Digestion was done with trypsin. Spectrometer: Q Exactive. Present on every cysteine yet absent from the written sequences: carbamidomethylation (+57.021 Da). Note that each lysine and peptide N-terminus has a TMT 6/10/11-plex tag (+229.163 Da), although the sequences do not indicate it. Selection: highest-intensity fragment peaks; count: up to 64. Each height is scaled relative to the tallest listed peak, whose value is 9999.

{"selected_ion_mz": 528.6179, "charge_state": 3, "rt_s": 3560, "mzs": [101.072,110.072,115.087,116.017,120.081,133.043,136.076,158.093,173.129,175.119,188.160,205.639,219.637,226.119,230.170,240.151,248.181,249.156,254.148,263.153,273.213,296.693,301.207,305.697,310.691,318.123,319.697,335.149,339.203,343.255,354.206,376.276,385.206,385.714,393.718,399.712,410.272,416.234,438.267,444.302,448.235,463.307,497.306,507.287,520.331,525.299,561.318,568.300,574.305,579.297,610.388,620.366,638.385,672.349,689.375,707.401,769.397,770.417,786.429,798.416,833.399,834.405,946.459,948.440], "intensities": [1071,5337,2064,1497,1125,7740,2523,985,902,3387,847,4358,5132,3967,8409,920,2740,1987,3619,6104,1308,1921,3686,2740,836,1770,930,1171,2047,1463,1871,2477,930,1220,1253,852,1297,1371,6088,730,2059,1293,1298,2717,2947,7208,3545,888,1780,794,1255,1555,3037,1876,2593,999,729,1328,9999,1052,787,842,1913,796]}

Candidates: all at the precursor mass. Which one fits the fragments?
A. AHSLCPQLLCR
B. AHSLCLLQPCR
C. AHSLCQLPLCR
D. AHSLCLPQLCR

(A)

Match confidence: 99%
Ions assigned: Imm-Q at 101.072 | Imm-H at 110.072 | Imm-C(cam) at 133.043 | y1-NH3 at 158.093 | y1 at 175.119 | b2^2+ at 219.637 | internal PQ at 226.119 | cleaved tag at 230.170 | b3-H2O^2+ at 254.148 | b3^2+ at 263.153 | a1 at 273.213 | b1 at 301.207 | b4-H2O^2+ at 310.691 | y2-NH3 at 318.123 | b4^2+ at 319.697 | y2 at 335.149 | internal PQL at 339.203 | y6-NH3^2+ at 385.206 | y6^2+ at 393.718 | b5^2+ at 399.712 | a2 at 410.272 | b2 at 438.267 | y3 at 448.235 | a3 at 497.306 | b3-H2O at 507.287 | b3 at 525.299 | y4 at 561.318 | a4 at 610.388 | b4-H2O at 620.366 | b4 at 638.385 | y5-NH3 at 672.349 | y5 at 689.375 | y6-NH3 at 769.397 | a5 at 770.417 | y6 at 786.429 | b5 at 798.416 | y7 at 946.459